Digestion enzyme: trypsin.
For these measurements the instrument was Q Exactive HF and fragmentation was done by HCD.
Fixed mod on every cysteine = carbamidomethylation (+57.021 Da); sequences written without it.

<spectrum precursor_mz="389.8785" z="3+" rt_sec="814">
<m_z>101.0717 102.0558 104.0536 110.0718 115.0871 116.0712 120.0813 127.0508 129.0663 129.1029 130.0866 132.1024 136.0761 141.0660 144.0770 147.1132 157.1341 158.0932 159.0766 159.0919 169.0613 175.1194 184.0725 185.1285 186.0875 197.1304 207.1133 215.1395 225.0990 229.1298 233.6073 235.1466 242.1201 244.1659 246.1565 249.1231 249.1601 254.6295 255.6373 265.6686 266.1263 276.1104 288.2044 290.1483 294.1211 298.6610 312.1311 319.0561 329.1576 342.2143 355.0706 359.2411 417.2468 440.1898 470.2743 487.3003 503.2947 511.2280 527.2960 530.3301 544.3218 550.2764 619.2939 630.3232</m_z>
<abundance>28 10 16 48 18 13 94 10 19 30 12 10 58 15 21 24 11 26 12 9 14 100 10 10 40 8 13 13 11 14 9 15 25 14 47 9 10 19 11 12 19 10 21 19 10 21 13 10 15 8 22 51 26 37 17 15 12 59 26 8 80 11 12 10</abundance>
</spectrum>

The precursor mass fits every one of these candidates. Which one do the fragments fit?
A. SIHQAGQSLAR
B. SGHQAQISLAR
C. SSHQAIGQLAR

The answer is C, SSHQAIGQLAR.

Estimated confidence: 0.99
Peak labels: 175.1194 (y1) | 544.3218 (y5) | 511.2280 (b5) | 359.2411 (y3) | 110.0718 (immonium H) | 246.1565 (y2) | 440.1898 (b4) | 101.0717 (immonium Q) | 158.0932 (y1-NH3) | 527.2960 (y5-NH3) | 470.2743 (y4-NH3) | 487.3003 (y4) | 229.1298 (y2-NH3) | 312.1311 (b3) | 294.1211 (b3-H2O) | 342.2143 (y3-NH3)